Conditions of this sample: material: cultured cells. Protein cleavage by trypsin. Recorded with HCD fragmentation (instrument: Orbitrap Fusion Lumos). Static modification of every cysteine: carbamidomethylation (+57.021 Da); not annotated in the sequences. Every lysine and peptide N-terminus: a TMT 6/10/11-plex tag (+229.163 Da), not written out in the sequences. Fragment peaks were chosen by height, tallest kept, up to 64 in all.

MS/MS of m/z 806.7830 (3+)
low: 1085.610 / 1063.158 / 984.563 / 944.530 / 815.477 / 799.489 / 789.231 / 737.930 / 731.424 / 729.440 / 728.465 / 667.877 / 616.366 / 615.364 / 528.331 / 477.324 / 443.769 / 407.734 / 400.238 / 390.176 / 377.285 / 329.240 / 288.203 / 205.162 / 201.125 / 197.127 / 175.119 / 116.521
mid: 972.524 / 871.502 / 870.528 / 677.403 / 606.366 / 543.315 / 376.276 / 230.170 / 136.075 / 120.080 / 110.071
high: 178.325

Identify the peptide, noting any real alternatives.
VQASLAANTFTITGHAETK, probability 0.99

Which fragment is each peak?
ion	m/z
immonium H	110.071
immonium F	120.080
int. SL	201.125
tag ion	230.170
b1	329.240
y1	376.276
y5++	407.734
y2	477.324
b3	528.331
y8++	543.315
y3	606.366
b4	615.364
y4	677.403
b6	799.489
b7	870.528
y7	972.524
b8	984.563
b9	1085.610

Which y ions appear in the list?
y1, y2, y3, y4, y5, y7 and y8.

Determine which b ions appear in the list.
b1, b3, b4, b6, b7, b8 and b9.

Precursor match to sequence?
Computed m/z 806.7846, giving -2.0 ppm error.

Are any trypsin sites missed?
None present.